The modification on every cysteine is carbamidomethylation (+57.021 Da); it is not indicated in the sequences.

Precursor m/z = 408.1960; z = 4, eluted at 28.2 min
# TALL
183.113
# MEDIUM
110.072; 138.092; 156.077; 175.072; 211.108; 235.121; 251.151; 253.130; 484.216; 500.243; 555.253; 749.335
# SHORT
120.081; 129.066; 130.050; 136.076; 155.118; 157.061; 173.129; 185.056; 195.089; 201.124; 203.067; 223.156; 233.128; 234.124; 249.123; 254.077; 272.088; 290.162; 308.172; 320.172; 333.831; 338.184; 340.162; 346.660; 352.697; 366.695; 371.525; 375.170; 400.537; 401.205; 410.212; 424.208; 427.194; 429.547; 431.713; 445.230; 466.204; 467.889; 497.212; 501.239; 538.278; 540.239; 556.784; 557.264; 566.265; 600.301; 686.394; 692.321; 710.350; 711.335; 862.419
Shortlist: {"EVN[Deamidated]SSLHLGHAGSSPH": 0.99}
Chemical formula: C68H104N22O25
Calculated monoisotopic mass: 1628.7543 Da
Mass error: +0.4 ppm
Explained intensity: 61%
Protein match: Chromaffin granule amine transporter (SLC18A1, P54219)
Protein positions: 56-71
What each peak is:
imm H 110.072
int. AG 129.066
y1+ 156.077
int. SS-H2O 157.061
int. SS 175.072
int. N[Deamidated]S-H2O 185.056
int. GH 195.089
a2+ 201.124
int. N[Deamidated]S 203.067
b2-H2O+ 211.108
int. LH-CO 223.156
y2-H2O+ 235.121
int. LH 251.151
y2+ 253.130
int. HLG 308.172
int. SLH-H2O 320.172
y10+++ 333.831
int. SLH 338.184
y3+ 340.162
y7++ 346.660
y11+++ 371.525
y8++ 375.170
y12+++ 400.537
y4+ 427.194
y13+++ 429.547
y9++ 431.713
int. HLGH 445.230
y5-H2O+ 466.204
y14+++ 467.889
y5+ 484.216
y10++ 500.243
y6+ 555.253
y11++ 556.784
y12++ 600.301
y8+ 749.335
y9+ 862.419

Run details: Taxonomy: Homo sapiens. Fragmentation was carried out by HCD.